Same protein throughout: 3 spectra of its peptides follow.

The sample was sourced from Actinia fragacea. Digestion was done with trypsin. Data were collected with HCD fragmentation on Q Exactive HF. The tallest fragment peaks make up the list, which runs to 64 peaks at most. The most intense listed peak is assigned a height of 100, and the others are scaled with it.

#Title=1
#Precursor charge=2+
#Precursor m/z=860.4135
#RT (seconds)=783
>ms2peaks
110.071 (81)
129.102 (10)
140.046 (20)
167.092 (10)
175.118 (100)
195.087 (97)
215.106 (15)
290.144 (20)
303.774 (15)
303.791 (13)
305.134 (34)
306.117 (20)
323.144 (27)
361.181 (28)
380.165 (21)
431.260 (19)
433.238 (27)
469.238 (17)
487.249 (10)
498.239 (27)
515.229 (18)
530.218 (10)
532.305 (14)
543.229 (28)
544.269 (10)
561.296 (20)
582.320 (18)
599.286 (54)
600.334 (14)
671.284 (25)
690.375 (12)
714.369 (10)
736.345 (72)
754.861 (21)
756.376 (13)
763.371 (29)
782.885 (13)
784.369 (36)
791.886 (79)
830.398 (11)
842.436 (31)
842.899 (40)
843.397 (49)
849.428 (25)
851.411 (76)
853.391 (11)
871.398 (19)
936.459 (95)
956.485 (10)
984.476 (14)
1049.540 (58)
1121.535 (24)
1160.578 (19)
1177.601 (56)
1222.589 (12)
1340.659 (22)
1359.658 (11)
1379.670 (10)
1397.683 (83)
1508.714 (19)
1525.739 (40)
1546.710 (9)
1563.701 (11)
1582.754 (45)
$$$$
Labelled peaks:
mz,ion
175.118,y1
361.181,y3
498.239,y4
599.286,y5
736.345,y6
849.428,y7
936.459,y8
1049.540,y9
1177.601,y10
1340.659,y11
1397.683,y12
1525.739,y13
763.371,y13^2
1582.754,y14
791.886,y14^2
195.087,b2
323.144,b3
380.165,b4
543.229,b5
671.284,b6
784.369,b7
871.398,b8
984.476,b9
1121.535,b10
1222.589,b11
1359.658,b12
1160.578,y10-17
1379.670,y12-18
1508.714,y13-17
754.861,y13-17^2
782.885,y14-18^2
305.134,b3-18
306.117,b3-17
853.391,b8-18
167.092,a2
515.229,a5
756.376,a7
956.485,a9
851.411,prec-18^2
110.071,immonium H
Proposed peptides:
* HGQGYQISIHTHGER: confident

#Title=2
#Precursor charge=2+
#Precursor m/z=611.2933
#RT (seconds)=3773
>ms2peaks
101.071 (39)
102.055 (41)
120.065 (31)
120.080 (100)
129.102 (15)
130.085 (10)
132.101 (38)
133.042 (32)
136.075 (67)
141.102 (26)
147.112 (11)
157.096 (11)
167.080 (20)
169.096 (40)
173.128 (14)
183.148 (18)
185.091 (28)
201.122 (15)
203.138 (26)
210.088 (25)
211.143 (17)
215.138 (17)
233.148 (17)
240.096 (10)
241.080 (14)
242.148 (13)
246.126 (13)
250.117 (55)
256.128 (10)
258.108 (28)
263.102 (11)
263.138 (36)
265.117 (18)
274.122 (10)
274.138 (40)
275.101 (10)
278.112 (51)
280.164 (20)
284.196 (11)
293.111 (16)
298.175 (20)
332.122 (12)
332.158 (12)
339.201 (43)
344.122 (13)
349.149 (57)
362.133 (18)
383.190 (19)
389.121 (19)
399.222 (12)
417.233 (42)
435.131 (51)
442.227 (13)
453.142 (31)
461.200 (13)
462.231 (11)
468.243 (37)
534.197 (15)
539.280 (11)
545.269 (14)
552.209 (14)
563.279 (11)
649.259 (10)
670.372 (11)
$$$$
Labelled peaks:
mz,ion
132.101,y1
203.138,y2
670.372,y6
293.111,b2
453.142,b3
552.209,b4
649.259,b5
442.227,y4-18
275.101,b2-18
435.131,b3-18
534.197,b4-18
102.055,a1
265.117,a2
339.201,internal-PIQ
468.243,internal-PIQE
539.280,internal-PIQEA
101.071,immonium Q
133.042,immonium C(cam)
136.075,immonium Y
Proposed peptides:
* EYC(+57.02)VPIQEAL: confident

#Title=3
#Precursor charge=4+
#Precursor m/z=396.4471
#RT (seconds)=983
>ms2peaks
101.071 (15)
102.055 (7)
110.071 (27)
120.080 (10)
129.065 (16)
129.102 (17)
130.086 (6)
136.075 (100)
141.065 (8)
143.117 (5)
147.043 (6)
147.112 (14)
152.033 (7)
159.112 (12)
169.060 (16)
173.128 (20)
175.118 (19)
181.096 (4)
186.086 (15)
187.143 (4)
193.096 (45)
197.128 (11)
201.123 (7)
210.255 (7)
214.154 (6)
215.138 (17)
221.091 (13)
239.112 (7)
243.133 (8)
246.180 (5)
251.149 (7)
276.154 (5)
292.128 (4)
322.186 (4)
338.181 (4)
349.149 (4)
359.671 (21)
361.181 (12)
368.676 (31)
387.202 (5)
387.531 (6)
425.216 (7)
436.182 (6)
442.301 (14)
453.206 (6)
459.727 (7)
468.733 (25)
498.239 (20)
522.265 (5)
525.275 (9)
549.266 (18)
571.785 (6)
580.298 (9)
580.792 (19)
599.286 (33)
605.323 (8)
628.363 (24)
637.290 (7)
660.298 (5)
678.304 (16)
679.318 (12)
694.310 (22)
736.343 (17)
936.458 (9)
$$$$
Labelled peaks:
mz,ion
175.118,y1
361.181,y3
181.096,y3^2
498.239,y4
599.286,y5
736.343,y6
368.676,y6^2
425.216,y7^2
936.458,y8
468.733,y8^2
525.275,y9^2
186.086,b2
359.671,y6-18^2
459.727,y8-18^2
580.298,y10-18^2
580.792,y10-17^2
169.060,b2-17
173.128,internal-IS-28
193.096,internal-GY-28
201.123,internal-IS
221.091,internal-GY
239.112,internal-HT
251.149,internal-IH
292.128,internal-YQ
338.181,internal-SIH
349.149,internal-QGY
101.071,immonium Q
102.055,immonium E
110.071,immonium H
136.075,immonium Y
Proposed peptides:
* GQGYQISIHTHGER: confident

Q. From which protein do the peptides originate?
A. Protein LONG AFTER FAR-RED 3-like (LOC116297301, A0A6P8I8H4, Actinia tenebrosa).

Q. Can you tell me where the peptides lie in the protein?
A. HGQGYQISIHTHGER (392-406), GQGYQISIHTHGER (393-406), EYCVPIQEAL (530-539).

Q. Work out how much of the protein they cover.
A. Sequence coverage is 4% (25 of 601 residues).